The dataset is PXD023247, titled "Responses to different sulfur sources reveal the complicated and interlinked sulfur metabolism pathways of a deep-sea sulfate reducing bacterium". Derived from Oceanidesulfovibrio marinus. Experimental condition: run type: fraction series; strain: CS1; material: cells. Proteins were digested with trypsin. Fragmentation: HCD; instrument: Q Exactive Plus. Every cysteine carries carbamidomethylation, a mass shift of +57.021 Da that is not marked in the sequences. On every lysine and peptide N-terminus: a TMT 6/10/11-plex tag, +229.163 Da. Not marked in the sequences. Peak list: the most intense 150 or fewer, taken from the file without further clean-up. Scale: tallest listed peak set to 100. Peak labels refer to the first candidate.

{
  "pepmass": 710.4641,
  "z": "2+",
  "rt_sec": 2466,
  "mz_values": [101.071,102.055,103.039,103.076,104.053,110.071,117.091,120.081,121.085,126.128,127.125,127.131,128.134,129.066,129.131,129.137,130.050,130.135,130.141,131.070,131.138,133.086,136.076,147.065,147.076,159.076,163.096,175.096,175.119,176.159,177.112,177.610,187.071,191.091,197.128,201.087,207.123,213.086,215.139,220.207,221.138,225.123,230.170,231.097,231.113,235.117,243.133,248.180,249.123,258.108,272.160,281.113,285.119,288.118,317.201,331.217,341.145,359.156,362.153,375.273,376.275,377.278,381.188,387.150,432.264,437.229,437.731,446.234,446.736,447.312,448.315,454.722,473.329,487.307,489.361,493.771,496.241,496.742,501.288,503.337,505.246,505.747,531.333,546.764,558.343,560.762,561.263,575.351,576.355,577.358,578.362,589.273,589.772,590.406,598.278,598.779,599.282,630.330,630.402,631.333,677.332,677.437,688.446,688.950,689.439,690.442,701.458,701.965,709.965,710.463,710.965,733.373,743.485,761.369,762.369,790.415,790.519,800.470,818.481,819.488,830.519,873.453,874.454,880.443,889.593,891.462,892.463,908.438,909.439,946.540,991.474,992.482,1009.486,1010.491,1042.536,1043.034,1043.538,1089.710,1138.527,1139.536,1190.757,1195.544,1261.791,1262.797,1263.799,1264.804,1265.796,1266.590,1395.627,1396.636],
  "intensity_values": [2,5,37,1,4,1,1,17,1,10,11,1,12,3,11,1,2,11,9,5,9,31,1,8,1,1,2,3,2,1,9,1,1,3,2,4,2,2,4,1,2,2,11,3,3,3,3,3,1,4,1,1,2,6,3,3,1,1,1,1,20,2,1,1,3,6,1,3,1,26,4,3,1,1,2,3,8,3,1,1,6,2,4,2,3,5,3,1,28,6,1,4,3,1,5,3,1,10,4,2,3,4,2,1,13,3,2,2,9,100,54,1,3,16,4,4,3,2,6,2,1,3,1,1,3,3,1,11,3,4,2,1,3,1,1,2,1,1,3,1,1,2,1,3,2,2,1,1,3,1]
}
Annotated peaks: y1 376.275, y2 489.361, y3 590.406, y4 677.437, y5 790.519, y6 889.593, y8 1089.710, b1 331.217, b2 432.264, b3 531.333, b4 630.402, b5 743.485, b6 830.519, a3 503.337, parent-H2O++ 701.458, parent++ 710.463, whole tag 230.170, tag reporter 126.128, tag reporter 127.125, tag reporter 127.131, tag reporter 128.134, tag reporter 129.131, tag reporter 129.137, tag reporter 130.135, tag reporter 130.141, tag reporter 131.138, y1 isotope 377.278, parent-H2O++ isotope 701.965, parent++ isotope 710.965
Leading candidate: TTVVLSTLK, probable
Calculated monoisotopic mass: 1418.9114 Da
Error: +1.6 ppm
Intensity explained: 39%
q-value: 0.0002
Source protein: Lrp/AsnC family transcriptional regulator (DQK91_15715, A0A6P1ZDJ5)
Taxon: Oceanidesulfovibrio marinus
Precursor neutral mass: 1418.914 Da
Stretches of unproven order: none